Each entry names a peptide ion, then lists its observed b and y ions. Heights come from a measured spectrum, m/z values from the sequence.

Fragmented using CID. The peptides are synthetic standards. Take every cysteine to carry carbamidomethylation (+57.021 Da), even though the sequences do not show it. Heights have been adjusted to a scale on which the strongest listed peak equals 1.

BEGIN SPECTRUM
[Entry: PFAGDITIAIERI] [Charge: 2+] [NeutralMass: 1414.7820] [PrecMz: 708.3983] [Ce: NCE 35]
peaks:
245.128   0.14 "b2+"
288.203   0.06 "y2+"
316.166   0.10 "b3+"
373.187   0.04 "b4+"
417.246   0.12 "y3+"
488.214   0.31 "b5+"
522.308   0.03 "y9++"
530.330   0.20 "y4+"
550.819   0.02 "y10++"
586.338   0.15 "y11++"
601.367   0.53 "y5+"
642.851   1.00 "b12++"
659.872   0.07 "y12++"
702.346   0.02 "b7+"
714.451   0.11 "y6+"
815.499   0.60 "y7+"
886.467   0.09 "b9+"
928.583   0.30 "y8+"
999.551   0.06 "b10+"
1043.609   0.09 "y9+"
1100.631   0.26 "y10+"
1128.594   0.04 "b11+"
1171.668   0.51 "y11+"
1318.737   0.04 "y12+"
END SPECTRUM

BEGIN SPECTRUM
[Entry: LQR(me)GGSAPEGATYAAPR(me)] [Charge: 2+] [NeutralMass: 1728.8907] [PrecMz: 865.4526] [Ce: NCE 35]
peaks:
286.187   0.05 "y2+"
357.224   0.07 "y3+"
412.267   0.11 "b3+"
428.262   0.06 "y4+"
455.741   0.03 "b9++"
469.288   0.02 "b4+"
484.251   0.02 "b10++"
523.767   0.04 "y10++"
526.310   0.02 "b5+"
559.285   0.02 "y11++"
570.294   0.05 "b12++"
591.325   0.09 "y5+"
613.342   0.05 "b6+"
631.312   0.01 "y13++"
651.826   0.07 "b13++"
659.823   0.02 "y14++"
684.379   0.22 "b7+"
687.344   0.07 "b14++"
692.373   0.09 "y6+"
722.863   0.02 "b15++"
744.881   0.13 "y15++"
763.410   0.07 "y7+"
771.389   0.01 "b16++"
781.432   0.03 "b8+"
808.911   0.05 "y16++"
820.431   0.81 "y8+"
910.474   0.62 "b9+"
949.474   0.05 "y9+"
967.496   0.05 "b10+"
1038.533   0.12 "b11+"
1046.526   1.00 "y10+"
1117.564   0.22 "y11+"
1139.580   0.09 "b12+"
1204.596   0.12 "y12+"
1261.617   0.18 "y13+"
1302.644   0.11 "b13+"
1318.639   0.74 "y14+"
1373.681   0.21 "b14+"
1444.718   0.81 "b15+"
1541.771   0.11 "b16+"
END SPECTRUM

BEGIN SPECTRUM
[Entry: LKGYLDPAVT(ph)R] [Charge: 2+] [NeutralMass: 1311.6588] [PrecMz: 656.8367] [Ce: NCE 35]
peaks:
242.186   0.14 "b2+"
288.181   0.06 "b5++"
299.208   0.01 "b3+"
356.133   0.03 "y2+"
455.201   0.02 "y3+"
462.271   0.09 "b4+"
479.274   0.08 "b9++"
507.736   0.02 "y8++"
526.238   0.15 "y4+"
569.781   0.03 "b10++"
575.355   0.19 "b5+"
600.295   0.13 "y10++"
623.291   0.92 "y5+"
690.382   1.00 "b6+"
738.318   0.13 "y6+"
851.402   0.12 "y7+"
957.540   0.13 "b9+"
1014.466   0.04 "y8+"
1071.487   0.34 "y9+"
END SPECTRUM

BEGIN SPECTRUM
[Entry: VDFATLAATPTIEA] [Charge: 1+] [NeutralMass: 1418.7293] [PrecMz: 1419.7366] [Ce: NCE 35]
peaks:
530.282   0.17 "y5+"
631.330   0.31 "y6+"
647.340   0.07 "b6+"
702.367   0.13 "y7+"
718.377   0.13 "b7+"
773.404   0.46 "y8+"
789.414   0.20 "b8+"
886.488   0.09 "y9+"
890.462   0.98 "b9+"
987.536   0.19 "y10+"
1058.573   0.02 "y11+"
1088.562   0.11 "b11+"
1201.646   1.00 "b12+"
1205.641   0.09 "y12+"
1320.668   0.04 "y13+"
1330.689   0.65 "b13+"
END SPECTRUM

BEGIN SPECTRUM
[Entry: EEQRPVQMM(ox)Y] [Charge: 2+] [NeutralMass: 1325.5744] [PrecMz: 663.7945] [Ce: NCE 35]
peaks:
259.092   0.02 "b2+"
329.117   0.25 "y2+"
370.190   0.04 "b6++"
460.157   0.45 "y3+"
470.723   0.02 "y7++"
499.740   0.28 "b8++"
534.752   0.11 "y8++"
543.252   0.37 "b4+"
573.258   1.00 "b9++"
588.216   0.41 "y4+"
599.273   0.02 "y9++"
640.305   0.12 "b5+"
687.284   0.03 "y5+"
739.373   0.27 "b6+"
784.337   0.35 "y6+"
867.432   0.29 "b7+"
940.438   0.09 "y7+"
998.472   0.21 "b8+"
1068.496   0.03 "y8+"
1145.508   0.05 "b9+"
1197.539   0.02 "y9+"
END SPECTRUM

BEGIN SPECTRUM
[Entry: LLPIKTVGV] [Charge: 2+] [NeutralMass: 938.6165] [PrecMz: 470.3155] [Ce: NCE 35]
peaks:
227.175   0.16 "b2+"
357.231   1.00 "y7++"
411.776   0.01 "b8++"
713.456   0.45 "y7+"
END SPECTRUM

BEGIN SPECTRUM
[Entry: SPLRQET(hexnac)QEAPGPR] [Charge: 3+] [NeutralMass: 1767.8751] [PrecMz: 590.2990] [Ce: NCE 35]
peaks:
185.092   0.03 "b2+"
213.627   0.10 "y4++"
249.145   0.01 "y5++"
272.172   0.01 "y2+"
298.176   0.02 "b3+"
329.193   0.04 "y3+"
356.193   0.04 "b6++"
377.696   0.05 "y7++"
426.246   1.00 "y4+"
454.277   0.04 "b4+"
497.283   0.36 "y5+"
508.256   0.03 "b7++"
529.759   0.02 "y8++"
582.336   0.09 "b5+"
626.326   0.17 "y6+"
636.807   0.12 "b9++"
658.310   0.03 "y10++"
672.326   0.10 "b10++"
711.378   0.07 "b6+"
720.852   0.01 "b11++"
736.360   0.07 "y11++"
754.384   0.11 "y7+"
792.902   0.10 "y12++"
841.429   0.02 "y13++"
END SPECTRUM

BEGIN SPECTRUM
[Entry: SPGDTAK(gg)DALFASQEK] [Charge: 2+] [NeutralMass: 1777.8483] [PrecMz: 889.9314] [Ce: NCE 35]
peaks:
276.155   0.07 "y2+"
357.140   0.13 "b4+"
404.214   0.07 "y3+"
443.699   0.02 "b8++"
447.240   0.01 "y8++"
458.188   0.07 "b5+"
479.217   0.01 "b9++"
491.246   0.53 "y4+"
529.225   0.10 "b6+"
562.283   0.65 "y5+"
609.293   0.01 "b11++"
625.822   0.14 "y10++"
644.812   0.05 "b12++"
661.341   0.08 "y11++"
688.328   0.03 "b13++"
709.352   1.00 "y6+"
711.865   0.27 "y12++"
752.357   0.03 "b14++"
769.378   0.21 "y13++"
771.363   0.37 "b7+"
797.889   0.79 "y14++"
816.879   0.11 "b15++"
822.436   0.43 "y7+"
846.415   0.47 "y15++"
893.473   0.14 "y8+"
957.427   0.19 "b9+"
1008.500   0.86 "y9+"
1070.511   0.45 "b10+"
1217.580   0.36 "b11+"
1250.638   0.42 "y10+"
1288.617   0.29 "b12+"
1321.675   0.30 "y11+"
1375.649   0.11 "b13+"
1422.722   0.23 "y12+"
1503.707   0.08 "b14+"
1537.749   0.03 "y13+"
1594.771   0.09 "y14+"
1632.750   0.04 "b15+"
END SPECTRUM

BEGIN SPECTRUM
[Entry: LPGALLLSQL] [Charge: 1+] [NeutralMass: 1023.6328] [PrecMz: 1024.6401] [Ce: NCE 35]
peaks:
339.203   0.07 "b4+"
452.287   0.25 "b5+"
460.277   0.02 "y4+"
565.371   0.57 "b6+"
573.361   0.05 "y5+"
678.455   0.59 "b7+"
686.445   0.05 "y6+"
757.482   0.02 "y7+"
765.487   0.12 "b8+"
814.503   0.05 "y8+"
893.545   1.00 "b9+"
911.556   0.18 "y9+"
END SPECTRUM

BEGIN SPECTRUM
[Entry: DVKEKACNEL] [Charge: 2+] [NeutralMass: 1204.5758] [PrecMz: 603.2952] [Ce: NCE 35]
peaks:
215.103   0.04 "b2+"
343.198   0.04 "b3+"
375.187   0.03 "y3+"
416.205   0.02 "b7++"
472.240   0.14 "b4+"
473.227   0.04 "b8++"
496.247   0.74 "y8++"
535.218   0.06 "y4+"
537.748   0.32 "b9++"
545.782   1.00 "y9++"
671.372   0.05 "b6+"
734.350   0.15 "y6+"
831.403   0.06 "b7+"
863.393   0.28 "y7+"
945.446   0.04 "b8+"
991.488   0.10 "y8+"
1074.488   0.01 "b9+"
END SPECTRUM

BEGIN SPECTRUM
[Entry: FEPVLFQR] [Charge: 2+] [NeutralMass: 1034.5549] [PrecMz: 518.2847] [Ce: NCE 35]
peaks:
277.118   0.35 "b2+"
303.178   0.01 "y2+"
380.229   1.00 "y6++"
450.246   0.06 "y3+"
473.239   0.02 "b4+"
563.330   0.06 "y4+"
586.324   0.04 "b5+"
662.398   0.01 "y5+"
759.451   0.79 "y6+"
END SPECTRUM